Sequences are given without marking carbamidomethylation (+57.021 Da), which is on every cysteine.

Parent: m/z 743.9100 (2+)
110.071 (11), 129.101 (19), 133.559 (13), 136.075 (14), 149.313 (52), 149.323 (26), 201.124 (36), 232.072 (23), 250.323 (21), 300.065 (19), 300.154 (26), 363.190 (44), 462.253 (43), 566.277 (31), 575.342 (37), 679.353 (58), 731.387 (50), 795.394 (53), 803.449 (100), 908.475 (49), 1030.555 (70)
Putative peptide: LSEQNINIIVTDK
Certainty: 0.90
Mods: none | Molecular formula: C64H111N17O23 | Precursor mass error: +1.1 ppm | Share of listed intensity explained: 22% | Bonds covered: 4 of 12 | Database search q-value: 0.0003 | Taxon: Staphylococcus aureus | Observed mass: 1485.805 Da | Order not fixed by the main ion series: L1-S2, E3-I8, T11-K13
Marked peaks: 129.101 y1-H2O, 201.124 b2, 363.190 y3, 462.253 y4, 575.342 y5

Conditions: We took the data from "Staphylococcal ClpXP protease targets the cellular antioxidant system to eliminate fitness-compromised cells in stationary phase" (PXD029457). Source organism: Staphylococcus aureus. Protein cleavage by trypsin. MS/MS acquired on Orbitrap Fusion Lumos.